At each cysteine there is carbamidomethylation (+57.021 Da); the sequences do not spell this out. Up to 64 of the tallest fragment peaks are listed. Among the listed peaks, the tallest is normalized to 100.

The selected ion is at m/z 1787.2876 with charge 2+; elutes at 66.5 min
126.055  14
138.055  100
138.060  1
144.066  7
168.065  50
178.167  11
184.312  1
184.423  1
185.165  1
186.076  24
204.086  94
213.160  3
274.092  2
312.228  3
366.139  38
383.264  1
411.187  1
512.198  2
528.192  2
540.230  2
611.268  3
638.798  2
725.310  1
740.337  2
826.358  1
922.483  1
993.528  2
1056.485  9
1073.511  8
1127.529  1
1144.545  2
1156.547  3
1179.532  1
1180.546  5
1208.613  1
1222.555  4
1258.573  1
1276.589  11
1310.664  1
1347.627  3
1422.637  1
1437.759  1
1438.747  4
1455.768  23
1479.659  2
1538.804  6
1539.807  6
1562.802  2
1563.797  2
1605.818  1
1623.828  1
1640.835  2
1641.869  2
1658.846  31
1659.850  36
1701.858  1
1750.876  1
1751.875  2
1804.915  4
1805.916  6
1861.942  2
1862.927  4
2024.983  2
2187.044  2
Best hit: VLVAPPSEEANTTK carrying about 2118 Da of N-glycan of unsettled composition (90%)
Matched peaks:
126.055  14 <unknown>
138.055  100 <HexNAc fragment oxonium>
138.060  1 <unknown>
144.066  7 <HexNAc fragment oxonium>
168.065  50 <HexNAc-2H2O oxonium>
178.167  11 <unknown>
184.312  1 <unknown>
184.423  1 <unknown>
185.165  1 <a2+>
186.076  24 <HexNAc-H2O oxonium>
204.086  94 <HexNAc oxonium>
213.160  3 <b2+>
274.092  2 <unknown>
312.228  3 <b3+>
366.139  38 <HexHexNAc oxonium>
383.264  1 <b4+>
411.187  1 <internal PPSE>
512.198  2 <HexHexNAcFuc oxonium>
528.192  2 <Hex2HexNAc oxonium>
540.230  2 <internal PPSEE>
611.268  3 <internal PPSEEA>
638.798  2 <unknown>
725.310  1 <unknown>
740.337  2 <unknown>
826.358  1 <unknown>
922.483  1 <b9+>
993.528  2 <b10+>
1056.485  9 <y10-NH3+>
1073.511  8 <y10+>
1127.529  1 <y11-NH3+>
1144.545  2 <y11+>
1156.547  3 <unknown>
1179.532  1 <unknown>
1180.546  5 <unknown>
1208.613  1 <b12+>
1222.555  4 <unknown>
1258.573  1 <unknown>
1276.589  11 <unknown>
1310.664  1 <unknown>
1347.627  3 <unknown>
1422.637  1 <unknown>
1437.759  1 <unknown>
1438.747  4 <unknown>
1455.768  23 <Y0+>
1479.659  2 <unknown>
1538.804  6 <unknown>
1539.807  6 <unknown>
1562.802  2 <unknown>
1563.797  2 <unknown>
1605.818  1 <unknown>
1623.828  1 <unknown>
1640.835  2 <unknown>
1641.869  2 <unknown>
1658.846  31 <Y1+>
1659.850  36 <Y1+ 13C>
1701.858  1 <unknown>
1750.876  1 <unknown>
1751.875  2 <unknown>
1804.915  4 <Y1+Fuc+>
1805.916  6 <Y1+Fuc+ 13C>
1861.942  2 <unknown>
1862.927  4 <unknown>
2024.983  2 <unknown>
2187.044  2 <unknown>

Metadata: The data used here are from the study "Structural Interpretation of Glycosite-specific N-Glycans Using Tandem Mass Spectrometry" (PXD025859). The study develops StrucGP, an algorithm for interpreting site-specific N-glycan structures on intact glycopeptides from tandem mass spectra. Intact glycopeptides from mouse brain, Drosophila cells and a mixture of four standard glycoproteins were analysed, using different combinations of desalting and enrichment columns and exoglycosidase digestions (sialidase, fucosidase, hexosaminidase, galactosidase) to validate the structure assignments. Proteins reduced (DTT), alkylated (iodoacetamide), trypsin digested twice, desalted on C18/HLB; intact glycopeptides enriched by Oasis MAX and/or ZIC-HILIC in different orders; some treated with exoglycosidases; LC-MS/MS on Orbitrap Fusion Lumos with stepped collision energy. The sample: organism: Mus musculus; material: brain; treatment: untreated; extract: C18 desalting, MAX then HILIC glycopeptide enrichment. Protein digestion was performed with trypsin. Spectra were recorded on Orbitrap Fusion Lumos using HCD fragmentation.